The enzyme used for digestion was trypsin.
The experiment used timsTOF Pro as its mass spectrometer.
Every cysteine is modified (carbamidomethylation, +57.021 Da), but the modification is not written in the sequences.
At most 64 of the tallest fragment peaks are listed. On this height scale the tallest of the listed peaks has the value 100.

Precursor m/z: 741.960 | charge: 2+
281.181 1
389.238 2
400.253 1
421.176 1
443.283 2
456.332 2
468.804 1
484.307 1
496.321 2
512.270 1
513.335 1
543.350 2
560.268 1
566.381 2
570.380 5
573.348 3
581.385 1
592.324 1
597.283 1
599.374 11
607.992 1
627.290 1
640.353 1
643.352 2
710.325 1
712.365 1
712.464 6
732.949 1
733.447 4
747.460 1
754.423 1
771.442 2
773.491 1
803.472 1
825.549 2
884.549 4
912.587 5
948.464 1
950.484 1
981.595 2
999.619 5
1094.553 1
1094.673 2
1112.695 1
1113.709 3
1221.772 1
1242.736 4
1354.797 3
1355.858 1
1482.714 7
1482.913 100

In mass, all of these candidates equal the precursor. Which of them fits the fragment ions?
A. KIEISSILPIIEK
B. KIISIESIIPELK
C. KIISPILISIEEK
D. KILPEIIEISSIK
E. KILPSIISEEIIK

Answer: A
The matched b and y ions number 12 for A, 7 for B, 1 for C, 1 for D and 2 for E.

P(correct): 0.99
Fragment ions:
mz,ion
389.24,y3
484.31,b4
599.37,y5
712.46,y6
732.95,precursor-H2O²⁺
733.45,precursor-NH3²⁺
754.42,b7-NH3
825.55,y7
884.55,b8
912.59,y8
981.60,b9
999.62,y9
1094.67,b10
1112.70,y10
1354.80,y12
1482.91,precursor